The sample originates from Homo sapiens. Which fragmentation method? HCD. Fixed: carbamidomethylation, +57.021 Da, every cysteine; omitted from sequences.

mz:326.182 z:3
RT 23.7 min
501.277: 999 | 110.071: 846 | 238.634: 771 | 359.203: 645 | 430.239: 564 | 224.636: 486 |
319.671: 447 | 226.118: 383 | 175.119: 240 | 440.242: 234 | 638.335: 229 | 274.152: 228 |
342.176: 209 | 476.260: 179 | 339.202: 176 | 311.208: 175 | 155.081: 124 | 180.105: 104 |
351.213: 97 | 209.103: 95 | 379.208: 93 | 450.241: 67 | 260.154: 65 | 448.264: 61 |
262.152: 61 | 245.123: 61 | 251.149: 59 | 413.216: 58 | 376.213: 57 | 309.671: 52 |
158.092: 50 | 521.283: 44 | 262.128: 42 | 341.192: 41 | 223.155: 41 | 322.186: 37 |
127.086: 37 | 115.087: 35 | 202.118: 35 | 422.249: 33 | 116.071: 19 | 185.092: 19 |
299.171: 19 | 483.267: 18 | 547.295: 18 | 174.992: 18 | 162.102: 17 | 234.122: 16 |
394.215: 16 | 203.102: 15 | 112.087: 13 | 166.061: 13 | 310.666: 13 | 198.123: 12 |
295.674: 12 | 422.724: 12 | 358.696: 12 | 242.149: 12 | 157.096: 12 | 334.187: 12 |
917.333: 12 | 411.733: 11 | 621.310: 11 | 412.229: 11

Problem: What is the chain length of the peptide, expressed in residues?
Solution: Number of residues: 10.

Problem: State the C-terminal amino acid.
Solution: Arginine, R.

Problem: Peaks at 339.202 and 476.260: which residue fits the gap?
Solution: Observed difference: 137.058. Matching residue: histidine (H). Residue mass: 137.059.

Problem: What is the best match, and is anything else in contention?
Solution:
- PGALHAAPSR	confident

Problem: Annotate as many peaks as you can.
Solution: y1 (175.119) | y2 (262.152) | y3 (359.203) | y3 2+ (180.105) | y4 (430.239) | y5 (501.277) | y6 (638.335) | y6 2+ (319.671) | y7 2+ (376.213) | y8 2+ (411.733) | y9 2+ (440.242) | b2 (155.081) | b3 (226.118) | b4 (339.202) | b5 (476.260) | b5 2+ (238.634) | b6 (547.295) | b6 2+ (274.152) | b7 2+ (309.671) | y1-NH3 (158.092) | y2-NH3 (245.123) | y3-H2O (341.192) | y3-NH3 (342.176) | y4-H2O (412.229) | y4-NH3 (413.216) | y5-H2O (483.267) | y6-NH3 (621.310) | y6-H2O 2+ (310.666) | a2 (127.086) | a3 (198.123) | a4 (311.208) | a5 (448.264) | PS-CO internal (157.096) | PS internal (185.092) | HA internal (209.103) | LH-CO internal (223.155) | GAL internal (242.149) | LH internal (251.149) | ALH internal (322.186) | GALH internal (379.208) | immonium H (110.071) | immonium R-NH3 (112.087)

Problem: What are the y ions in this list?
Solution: y1, y2, y3, y4, y5, y6, y7, y8 and y9.

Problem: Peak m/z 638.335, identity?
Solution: The signal at m/z 638.335 corresponds to y6, namely the last 6 residues (HAAPSR), charge 1+.

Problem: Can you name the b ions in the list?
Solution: b2, b3, b4, b5, b6 and b7.

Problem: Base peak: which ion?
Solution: Peak at m/z 501.277, assigned y5: the last 5 residues (AAPSR), charge 1+.